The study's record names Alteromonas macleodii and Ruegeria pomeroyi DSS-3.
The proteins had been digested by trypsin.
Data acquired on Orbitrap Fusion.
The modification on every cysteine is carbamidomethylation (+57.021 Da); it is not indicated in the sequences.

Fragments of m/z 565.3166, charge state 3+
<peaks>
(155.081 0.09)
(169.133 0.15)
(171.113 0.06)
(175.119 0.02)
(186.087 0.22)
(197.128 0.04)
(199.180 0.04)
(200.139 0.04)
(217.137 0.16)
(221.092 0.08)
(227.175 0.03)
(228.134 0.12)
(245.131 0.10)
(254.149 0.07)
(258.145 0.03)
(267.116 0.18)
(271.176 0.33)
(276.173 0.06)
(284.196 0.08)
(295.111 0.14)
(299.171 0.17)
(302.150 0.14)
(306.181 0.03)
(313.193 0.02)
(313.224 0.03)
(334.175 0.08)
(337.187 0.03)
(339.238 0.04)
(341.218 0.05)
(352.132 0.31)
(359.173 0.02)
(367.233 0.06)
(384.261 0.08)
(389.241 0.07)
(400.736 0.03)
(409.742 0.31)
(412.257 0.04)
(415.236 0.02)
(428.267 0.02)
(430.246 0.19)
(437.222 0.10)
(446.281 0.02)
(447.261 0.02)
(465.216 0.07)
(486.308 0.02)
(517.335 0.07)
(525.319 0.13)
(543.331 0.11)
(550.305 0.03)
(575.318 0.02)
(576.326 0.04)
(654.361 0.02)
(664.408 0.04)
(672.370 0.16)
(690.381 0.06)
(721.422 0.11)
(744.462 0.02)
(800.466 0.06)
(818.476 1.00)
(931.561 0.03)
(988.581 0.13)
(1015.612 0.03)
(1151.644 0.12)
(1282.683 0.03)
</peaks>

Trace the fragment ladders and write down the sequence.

The uncharged mass of the precursor at m/z 565.3166 (3+) is 1692.928 Da.

Start at 19.018 (water plus a proton) and follow the y series from the C-terminus:
y ion 389.241: +370.223 = a gap, left open
y ion 517.335: +128.094 = K
y ion 664.408: +147.073 = F
y ion 721.422: +57.014 = G
y ion 818.476: +97.054 = P
y ion 931.561: +113.085 = L/I
y ion 988.581: +57.020 = G
y ion 1151.644: +163.063 = Y
y ion 1282.683: +131.039 = M
Gap from the last y ion to MH+: 411.25 = a gap, left open

In the b series, reading runs from the N-terminus and begins at a proton (1.007):
b ion 186.087: +185.080 = a mass that would fit A + N, or G + Q
b ion 299.171: +113.084 = L/I
b ion 412.257: +113.086 = L/I

These steps get as far as <gap 185.080>LLMYGLPGFK<gap 370.223>, leaving the gaps open. Mass does not tell L from I, so L stands for either.

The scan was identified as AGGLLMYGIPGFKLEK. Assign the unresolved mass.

AGG weighs 185.080, for the gap of 185.080.
LEK weighs 370.222, for the gap of 370.223.
Whole peptide: calculated 1692.927 Da, measured 1692.928.

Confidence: confident
Assigned peaks: 155.081: int PG, 171.113: int GL, 186.087: b3, 199.180: int LL-CO, 217.137: int LM-CO, 221.092: int YG, 227.175: int LL, 228.134: int GGL, 245.131: int LM, 258.145: y2-H2O, 267.116: int MY-CO, 271.176: a4, 284.196: int GLL, 295.111: int MY, 299.171: b4, 302.150: int PGF, 334.175: int YGI, 341.218: int GGLL, 352.132: int MYG, 384.261: a5, 389.241: y3, 400.736: y7-H2O++, 409.742: y7++, 412.257: b5, 415.236: int GLLM, 430.246: int PGFK, 465.216: int LMYG, 517.335: y4, 543.331: int PGFKL, 576.326: y10++, 664.408: y5, 672.370: int PGFKLE, 721.422: y6, 800.466: y7-H2O, 818.476: y7, 931.561: y8, 988.581: y9, 1151.644: y10, 1282.683: y11